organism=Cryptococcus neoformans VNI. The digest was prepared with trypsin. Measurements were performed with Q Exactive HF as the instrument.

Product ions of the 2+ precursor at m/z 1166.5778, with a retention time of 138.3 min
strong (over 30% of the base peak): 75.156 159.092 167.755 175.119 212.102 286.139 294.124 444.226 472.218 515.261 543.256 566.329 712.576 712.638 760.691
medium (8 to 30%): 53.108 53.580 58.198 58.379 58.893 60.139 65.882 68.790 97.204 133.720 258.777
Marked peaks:
y(1)+ +R: 175.119
b(3)+ +DVA: 286.139
b(4)+ +W: 472.218
b(5)+ +A: 543.256
a(4)+: 444.226
a(5)+: 515.261
imm(W): 159.092
Candidate sequences:
1. DVAWAPNIGLPGMYIASASQDR (low)